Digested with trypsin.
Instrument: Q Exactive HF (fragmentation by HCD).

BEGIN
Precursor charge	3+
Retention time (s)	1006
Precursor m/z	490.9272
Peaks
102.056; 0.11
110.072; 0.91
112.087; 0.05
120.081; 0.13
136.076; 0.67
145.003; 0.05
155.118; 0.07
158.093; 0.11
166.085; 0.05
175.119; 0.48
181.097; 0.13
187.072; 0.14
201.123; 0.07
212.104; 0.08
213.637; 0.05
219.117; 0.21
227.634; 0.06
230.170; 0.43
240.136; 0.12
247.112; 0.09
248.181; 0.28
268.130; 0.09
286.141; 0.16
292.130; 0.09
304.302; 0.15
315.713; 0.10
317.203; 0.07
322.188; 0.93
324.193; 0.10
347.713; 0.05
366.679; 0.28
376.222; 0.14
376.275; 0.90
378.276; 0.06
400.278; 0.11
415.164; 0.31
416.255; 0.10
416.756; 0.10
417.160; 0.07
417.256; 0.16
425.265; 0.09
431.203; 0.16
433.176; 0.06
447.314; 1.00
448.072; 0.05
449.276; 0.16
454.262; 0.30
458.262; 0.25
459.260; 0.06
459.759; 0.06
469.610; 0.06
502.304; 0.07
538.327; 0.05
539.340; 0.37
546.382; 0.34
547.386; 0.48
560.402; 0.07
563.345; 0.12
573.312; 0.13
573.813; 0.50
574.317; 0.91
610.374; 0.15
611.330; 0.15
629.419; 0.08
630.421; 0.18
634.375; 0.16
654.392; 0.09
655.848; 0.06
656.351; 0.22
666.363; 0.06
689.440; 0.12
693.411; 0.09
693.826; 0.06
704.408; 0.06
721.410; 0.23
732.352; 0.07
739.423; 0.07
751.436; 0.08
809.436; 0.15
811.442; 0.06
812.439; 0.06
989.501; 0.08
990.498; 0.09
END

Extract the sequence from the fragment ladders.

The precursor at m/z 490.9272 with charge 3+ has a neutral mass of 1469.760 Da.

y series read C-terminus first; origin at water plus a proton (19.018):
y1 376.275: +357.257 = K(+229.16)
y2 539.340: +163.065 = Y
y3 610.374: +71.034 = A
y4 739.423: +129.049 = E
From the end of the y ladder to the whole peptide (MH+): 731.34 = a gap, not read here

Here is the b series, read from the N-terminus and starting from a proton (1.007):
b1 317.203: +316.196 = S with the terminal +229.16
b2 454.262: +137.059 = H
b4 732.352: +278.090 = a mass that would fit D + Y, or F + M, or M + M(+15.99)

These singly charged ions give only part of the sequence: [+229.1629]-SH[278.090 Da]EAYK[+229.1629].

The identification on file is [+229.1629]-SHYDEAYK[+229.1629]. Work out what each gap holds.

278.090 = YD (calculated 278.090)
The peptide's calculated mass is 1469.756 Da.

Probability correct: 99%
Peak assignments: 102.056 [Imm-E], 110.072 [Imm-H], 136.076 [Imm-Y], 227.634 [b2++], 230.170 [cleaved tag], 317.203 [b1], 366.679 [b4++], 376.275 [y1], 431.203 [b5++], 454.262 [b2], 539.340 [y2], 610.374 [y3], 721.410 [y4-H2O], 732.352 [b4], 739.423 [y4]